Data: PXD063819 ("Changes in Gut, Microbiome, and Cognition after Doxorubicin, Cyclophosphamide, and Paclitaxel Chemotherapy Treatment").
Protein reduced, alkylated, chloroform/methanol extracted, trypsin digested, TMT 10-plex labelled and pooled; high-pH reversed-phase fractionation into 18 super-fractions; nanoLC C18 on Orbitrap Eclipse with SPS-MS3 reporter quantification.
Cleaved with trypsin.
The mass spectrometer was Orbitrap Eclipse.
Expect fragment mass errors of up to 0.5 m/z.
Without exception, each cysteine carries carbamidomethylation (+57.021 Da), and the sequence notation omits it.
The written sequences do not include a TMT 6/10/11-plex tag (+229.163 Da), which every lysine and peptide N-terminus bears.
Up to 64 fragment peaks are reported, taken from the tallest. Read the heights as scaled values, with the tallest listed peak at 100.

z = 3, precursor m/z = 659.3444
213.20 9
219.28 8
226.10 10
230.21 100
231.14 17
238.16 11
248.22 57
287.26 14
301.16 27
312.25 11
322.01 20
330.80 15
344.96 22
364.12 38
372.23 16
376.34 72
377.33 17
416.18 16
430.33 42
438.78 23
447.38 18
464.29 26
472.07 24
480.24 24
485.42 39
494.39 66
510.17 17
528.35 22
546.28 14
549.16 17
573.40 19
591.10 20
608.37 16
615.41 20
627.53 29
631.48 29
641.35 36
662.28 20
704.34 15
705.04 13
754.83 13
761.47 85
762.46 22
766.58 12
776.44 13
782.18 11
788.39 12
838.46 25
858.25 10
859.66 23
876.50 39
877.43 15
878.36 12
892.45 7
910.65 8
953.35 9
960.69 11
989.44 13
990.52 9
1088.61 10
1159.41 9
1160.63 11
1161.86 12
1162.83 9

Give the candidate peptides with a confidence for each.
FSHSGNQLDGPITAFR
Probability: 99%

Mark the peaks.
y4 at 494.39; y6 at 704.34; y7 at 761.47; y8 at 876.50; y8^2+ at 438.78; b2 at 464.29; b3^2+ at 301.16; b4^2+ at 344.96; b6^2+ at 430.33; b9^2+ at 608.37; b15-H2O^2+ at 892.45; a3 at 573.40; y7 iso1 at 762.46; y8 iso1 at 877.43

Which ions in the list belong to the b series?
b2, b3, b4, b6 and b9.

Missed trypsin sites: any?
None.

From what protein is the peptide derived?
Zymogen granule membrane protein 16 (Zg16, Q8K0C5), residues 38 to 53.

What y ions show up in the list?
y4, y6, y7 and y8.